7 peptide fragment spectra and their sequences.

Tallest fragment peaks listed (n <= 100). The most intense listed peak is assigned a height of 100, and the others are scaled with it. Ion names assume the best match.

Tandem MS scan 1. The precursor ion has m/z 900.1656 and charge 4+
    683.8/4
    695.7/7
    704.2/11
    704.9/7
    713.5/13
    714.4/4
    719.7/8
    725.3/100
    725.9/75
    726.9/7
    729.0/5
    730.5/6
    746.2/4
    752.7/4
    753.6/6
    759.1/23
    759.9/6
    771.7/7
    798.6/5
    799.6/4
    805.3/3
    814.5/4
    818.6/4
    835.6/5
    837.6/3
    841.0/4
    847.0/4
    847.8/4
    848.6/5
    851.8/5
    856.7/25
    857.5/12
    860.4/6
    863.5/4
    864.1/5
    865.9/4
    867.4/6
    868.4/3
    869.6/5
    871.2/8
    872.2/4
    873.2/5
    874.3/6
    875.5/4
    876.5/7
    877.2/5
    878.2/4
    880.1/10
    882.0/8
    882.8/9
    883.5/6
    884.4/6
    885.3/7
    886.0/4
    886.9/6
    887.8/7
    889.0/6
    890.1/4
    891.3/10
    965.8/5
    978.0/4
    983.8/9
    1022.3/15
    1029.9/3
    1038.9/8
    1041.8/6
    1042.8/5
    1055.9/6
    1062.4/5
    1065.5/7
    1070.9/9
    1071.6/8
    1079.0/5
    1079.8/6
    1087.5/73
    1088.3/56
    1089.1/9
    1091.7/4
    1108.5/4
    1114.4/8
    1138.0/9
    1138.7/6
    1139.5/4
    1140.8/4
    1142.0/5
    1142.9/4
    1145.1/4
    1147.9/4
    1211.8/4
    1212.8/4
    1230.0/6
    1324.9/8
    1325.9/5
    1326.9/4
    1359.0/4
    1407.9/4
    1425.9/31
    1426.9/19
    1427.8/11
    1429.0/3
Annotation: 1038.9 y18²⁺, 1087.5 y19²⁺, 725.3 y19³⁺, 1138.0 y20²⁺, 759.1 y20³⁺, 1070.9 y28³⁺, 1425.9 b13, 713.5 b13²⁺, 891.3 b25³⁺, 1426.9 b13 13C
Proposed peptides:
- ASTEFDTTDKDITPM[+15.9949]GGFAHYGVVNEDYIM[+15.9949]IK - firm
Mods: oxidation on M15 and oxidation on M30
Elemental formula: C158H237N37O55S2
Error: +0.2 ppm
Precursor neutral mass: 3596.633 Da

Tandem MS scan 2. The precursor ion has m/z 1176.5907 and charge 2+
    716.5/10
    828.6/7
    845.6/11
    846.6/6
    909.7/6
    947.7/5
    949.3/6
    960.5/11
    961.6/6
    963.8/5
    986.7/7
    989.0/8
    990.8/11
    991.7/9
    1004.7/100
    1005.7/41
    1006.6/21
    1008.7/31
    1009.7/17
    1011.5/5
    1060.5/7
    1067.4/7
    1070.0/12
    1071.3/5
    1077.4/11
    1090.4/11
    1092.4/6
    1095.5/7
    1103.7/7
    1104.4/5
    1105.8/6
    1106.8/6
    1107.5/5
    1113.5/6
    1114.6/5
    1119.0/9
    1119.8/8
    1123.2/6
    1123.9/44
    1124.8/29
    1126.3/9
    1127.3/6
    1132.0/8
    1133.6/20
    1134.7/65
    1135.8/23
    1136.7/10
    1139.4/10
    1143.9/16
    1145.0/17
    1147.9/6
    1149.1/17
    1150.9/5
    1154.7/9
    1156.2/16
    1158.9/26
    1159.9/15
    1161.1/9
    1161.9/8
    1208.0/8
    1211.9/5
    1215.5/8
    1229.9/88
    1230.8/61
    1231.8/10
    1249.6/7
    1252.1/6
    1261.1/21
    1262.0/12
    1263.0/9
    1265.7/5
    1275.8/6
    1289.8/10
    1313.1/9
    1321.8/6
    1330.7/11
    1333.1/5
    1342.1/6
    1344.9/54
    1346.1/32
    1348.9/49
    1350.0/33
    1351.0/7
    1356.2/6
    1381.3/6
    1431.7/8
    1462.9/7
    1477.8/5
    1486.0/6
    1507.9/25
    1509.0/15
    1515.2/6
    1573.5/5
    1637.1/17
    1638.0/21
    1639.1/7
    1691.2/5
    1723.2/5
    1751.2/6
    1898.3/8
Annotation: 1004.7 y10, 1229.9 y12, 1344.9 y13, 1507.9 y14, 1637.1 y15, 949.3 y17²⁺, 1070.0 y19²⁺, 1126.3 y20²⁺, 716.5 b6, 845.6 b7, 1008.7 b8, 1123.9 b9, 1348.9 b11, 986.7 y10-H2O, 1211.9 y12-H2O, 828.6 b7-NH3, 990.8 b8-H2O, 1105.8 b9-H2O, 1106.8 b9-NH3, 846.6 b7 13C, 1005.7 y10 13C, 1009.7 b8 13C, 1124.8 b9 13C, 1230.8 y12 13C, 1346.1 y13 13C, 1350.0 b11 13C, 1509.0 y14 13C
Proposed peptides:
- TLQLFIEYDPQPPFDSGSVAK - good
Mods: none
Elemental formula: C109H162N24O34
Error: -0.7 ppm
Precursor neutral mass: 2351.167 Da

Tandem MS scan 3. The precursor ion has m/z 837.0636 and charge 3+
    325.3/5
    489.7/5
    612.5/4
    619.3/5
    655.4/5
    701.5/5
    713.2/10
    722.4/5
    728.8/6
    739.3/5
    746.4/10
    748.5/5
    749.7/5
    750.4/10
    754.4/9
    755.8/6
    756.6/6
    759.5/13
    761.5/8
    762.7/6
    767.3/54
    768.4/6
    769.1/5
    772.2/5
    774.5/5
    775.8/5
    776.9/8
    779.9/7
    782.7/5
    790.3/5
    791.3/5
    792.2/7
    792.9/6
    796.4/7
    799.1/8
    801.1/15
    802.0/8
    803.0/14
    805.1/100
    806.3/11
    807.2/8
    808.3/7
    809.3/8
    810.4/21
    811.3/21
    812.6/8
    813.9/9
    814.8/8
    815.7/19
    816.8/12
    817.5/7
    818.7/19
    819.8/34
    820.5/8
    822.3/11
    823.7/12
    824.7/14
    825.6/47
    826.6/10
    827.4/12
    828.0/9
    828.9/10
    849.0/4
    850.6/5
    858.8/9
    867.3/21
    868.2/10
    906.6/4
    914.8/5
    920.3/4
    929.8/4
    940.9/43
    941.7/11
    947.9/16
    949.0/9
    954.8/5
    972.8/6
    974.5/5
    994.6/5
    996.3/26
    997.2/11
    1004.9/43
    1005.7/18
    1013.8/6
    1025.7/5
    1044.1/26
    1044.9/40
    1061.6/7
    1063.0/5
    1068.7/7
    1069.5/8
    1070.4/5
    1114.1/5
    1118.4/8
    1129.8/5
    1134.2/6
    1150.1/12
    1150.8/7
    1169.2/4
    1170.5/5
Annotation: 746.4 y13²⁺, 867.3 y15²⁺, 940.9 y16²⁺, 1004.9 y17²⁺, 1068.7 y18²⁺, 767.3 b13²⁺, 810.4 y14²⁺ or b14²⁺, 996.3 b17²⁺ or y17-NH3²⁺, 1118.4 b19²⁺ or a9
Proposed peptides:
- EDEQQFLQQSLGESQDKEDKK - good
Mods: none
Elemental formula: C104H165N29O43
Error: +2.9 ppm
Precursor neutral mass: 2508.169 Da

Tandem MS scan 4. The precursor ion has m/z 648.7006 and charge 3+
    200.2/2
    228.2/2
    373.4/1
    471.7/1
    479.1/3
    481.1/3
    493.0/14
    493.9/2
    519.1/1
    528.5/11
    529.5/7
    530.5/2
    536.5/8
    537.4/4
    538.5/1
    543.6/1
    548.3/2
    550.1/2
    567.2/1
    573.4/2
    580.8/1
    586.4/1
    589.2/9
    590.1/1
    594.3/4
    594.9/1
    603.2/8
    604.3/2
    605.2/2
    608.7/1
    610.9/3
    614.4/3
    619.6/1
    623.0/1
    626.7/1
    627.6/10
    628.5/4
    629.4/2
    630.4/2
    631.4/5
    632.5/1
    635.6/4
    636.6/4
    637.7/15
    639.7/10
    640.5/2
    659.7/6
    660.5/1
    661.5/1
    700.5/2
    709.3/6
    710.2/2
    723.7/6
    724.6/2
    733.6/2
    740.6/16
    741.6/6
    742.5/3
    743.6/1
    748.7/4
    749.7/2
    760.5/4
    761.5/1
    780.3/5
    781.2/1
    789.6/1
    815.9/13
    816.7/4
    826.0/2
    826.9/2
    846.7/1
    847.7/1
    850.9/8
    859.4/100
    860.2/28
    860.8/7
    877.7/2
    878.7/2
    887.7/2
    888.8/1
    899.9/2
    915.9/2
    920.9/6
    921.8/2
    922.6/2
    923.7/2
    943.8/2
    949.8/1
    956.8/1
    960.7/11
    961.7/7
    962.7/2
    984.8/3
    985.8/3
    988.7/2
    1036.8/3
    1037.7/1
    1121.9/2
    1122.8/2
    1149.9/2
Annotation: 528.5 y4, 627.6 y5, 740.6 y6, 984.8 y8, 493.0 y8²⁺, 780.3 y13²⁺, 815.9 y14²⁺, 859.4 y15²⁺, 228.2 b2, 636.6 b6, 733.6 b7, 960.7 b9, 481.1 b9²⁺, 603.2 b11²⁺, 659.7 b12²⁺, 709.3 b13²⁺, 628.5 y5 13C, 741.6 y6 13C, 961.7 b9 13C
Proposed peptides:
- NLSALHPLNPFLVPHFK - firm
Mods: none
Elemental formula: C94H142N24O21
Error: +0.9 ppm
Precursor neutral mass: 1943.080 Da

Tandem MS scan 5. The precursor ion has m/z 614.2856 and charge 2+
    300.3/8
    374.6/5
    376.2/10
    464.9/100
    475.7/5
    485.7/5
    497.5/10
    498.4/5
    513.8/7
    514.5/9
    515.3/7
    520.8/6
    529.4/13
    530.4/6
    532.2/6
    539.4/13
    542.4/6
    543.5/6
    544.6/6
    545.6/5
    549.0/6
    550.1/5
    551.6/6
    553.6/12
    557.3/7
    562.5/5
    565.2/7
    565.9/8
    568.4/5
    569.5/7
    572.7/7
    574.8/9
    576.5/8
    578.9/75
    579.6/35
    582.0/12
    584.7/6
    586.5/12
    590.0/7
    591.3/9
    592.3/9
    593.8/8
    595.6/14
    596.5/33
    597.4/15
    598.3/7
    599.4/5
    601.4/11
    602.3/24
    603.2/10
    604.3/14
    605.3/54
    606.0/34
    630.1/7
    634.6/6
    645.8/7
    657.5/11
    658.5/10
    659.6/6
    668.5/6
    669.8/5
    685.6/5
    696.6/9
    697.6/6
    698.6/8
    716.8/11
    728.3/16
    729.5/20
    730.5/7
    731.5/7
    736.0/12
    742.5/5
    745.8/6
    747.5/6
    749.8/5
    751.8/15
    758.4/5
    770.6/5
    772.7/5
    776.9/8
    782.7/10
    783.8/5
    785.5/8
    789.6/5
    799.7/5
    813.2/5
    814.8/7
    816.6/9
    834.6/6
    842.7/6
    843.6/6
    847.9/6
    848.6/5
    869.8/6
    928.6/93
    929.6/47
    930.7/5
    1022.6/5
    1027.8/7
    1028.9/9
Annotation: 376.2 y4, 539.4 y5, 928.6 y8, 464.9 y8²⁺, 300.3 b3, 605.3 p-H2O²⁺, 929.6 y8 13C
Proposed peptides:
- EGIPYEYGSGR - good
Mods: none
Elemental formula: C54H78N14O19
Error: -0.1 ppm
Precursor neutral mass: 1226.557 Da

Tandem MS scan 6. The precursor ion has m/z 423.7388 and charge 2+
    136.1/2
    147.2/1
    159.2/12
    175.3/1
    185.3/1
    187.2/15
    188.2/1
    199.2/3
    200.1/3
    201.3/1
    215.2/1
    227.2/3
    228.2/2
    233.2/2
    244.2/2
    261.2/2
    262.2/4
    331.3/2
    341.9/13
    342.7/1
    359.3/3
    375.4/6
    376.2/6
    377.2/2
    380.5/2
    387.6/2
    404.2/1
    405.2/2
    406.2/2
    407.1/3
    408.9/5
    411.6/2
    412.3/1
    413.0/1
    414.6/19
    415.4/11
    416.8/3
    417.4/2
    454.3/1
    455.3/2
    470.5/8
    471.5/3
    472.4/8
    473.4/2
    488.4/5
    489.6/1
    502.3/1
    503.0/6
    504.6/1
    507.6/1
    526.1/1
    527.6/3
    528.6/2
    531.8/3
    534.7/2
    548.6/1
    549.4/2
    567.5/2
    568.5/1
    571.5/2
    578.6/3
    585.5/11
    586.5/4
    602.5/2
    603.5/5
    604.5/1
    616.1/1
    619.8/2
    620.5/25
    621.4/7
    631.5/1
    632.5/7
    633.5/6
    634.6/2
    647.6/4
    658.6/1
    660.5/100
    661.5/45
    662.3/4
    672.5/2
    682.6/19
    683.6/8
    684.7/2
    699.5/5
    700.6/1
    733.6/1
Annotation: 262.2 y2, 375.4 y3, 488.4 y4, 603.5 y5, 660.5 y6, 380.5 y7²⁺, 187.2 b2, 359.3 b4, 472.4 b5, 470.5 y4-H2O, 159.2 a2, 585.5 b6 or y5-H2O, 471.5 y4-H2O 13C, 473.4 b5 13C, 489.6 y4 13C, 604.5 y5 13C, 661.5 y6 13C
Proposed peptides:
- SVGDLLSR - firm
Mods: none
Elemental formula: C35H63N11O13
Error: +2.8 ppm
Precursor neutral mass: 845.463 Da

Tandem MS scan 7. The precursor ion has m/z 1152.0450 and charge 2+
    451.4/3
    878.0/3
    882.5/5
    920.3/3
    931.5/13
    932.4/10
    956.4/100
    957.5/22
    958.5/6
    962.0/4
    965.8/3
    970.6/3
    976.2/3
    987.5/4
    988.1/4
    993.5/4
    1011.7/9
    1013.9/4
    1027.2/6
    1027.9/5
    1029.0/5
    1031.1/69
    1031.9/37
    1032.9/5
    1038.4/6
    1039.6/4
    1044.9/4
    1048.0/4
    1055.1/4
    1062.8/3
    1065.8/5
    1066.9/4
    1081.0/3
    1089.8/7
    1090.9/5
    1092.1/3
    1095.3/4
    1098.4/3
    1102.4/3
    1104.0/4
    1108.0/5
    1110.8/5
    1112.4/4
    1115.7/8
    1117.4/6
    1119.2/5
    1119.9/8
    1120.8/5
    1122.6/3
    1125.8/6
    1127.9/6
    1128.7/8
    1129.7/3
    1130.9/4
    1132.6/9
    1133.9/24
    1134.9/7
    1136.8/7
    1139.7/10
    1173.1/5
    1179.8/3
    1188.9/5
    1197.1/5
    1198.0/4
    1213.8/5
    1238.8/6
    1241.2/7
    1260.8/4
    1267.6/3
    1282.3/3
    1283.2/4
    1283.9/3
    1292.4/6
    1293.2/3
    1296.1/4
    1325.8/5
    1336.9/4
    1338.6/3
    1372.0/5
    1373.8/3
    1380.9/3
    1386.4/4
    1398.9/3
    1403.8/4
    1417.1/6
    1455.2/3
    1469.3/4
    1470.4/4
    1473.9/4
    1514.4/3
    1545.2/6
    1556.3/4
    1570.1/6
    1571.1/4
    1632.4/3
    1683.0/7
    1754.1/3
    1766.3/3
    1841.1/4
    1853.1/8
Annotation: 451.4 y3, 1011.7 y8, 1139.7 y9, 1238.8 y10, 1325.8 y11, 970.6 y17²⁺, 1027.2 y18²⁺, 1065.8 b10, 1853.1 b17, 1122.6 y9-NH3, 1403.8 b13-H2O
Proposed peptides:
- SYIVSALDESVQEM[+15.9949]NAVFER - good
Mods: oxidation on M14
Elemental formula: C99H155N25O36S
Error: -1.4 ppm
Precursor neutral mass: 2302.075 Da

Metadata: Species of origin: Selaginella moellendorffii. Protease for the digest: trypsin. Instrument used: Orbitrap Fusion Lumos. Fragment tolerance: 0.5 m/z.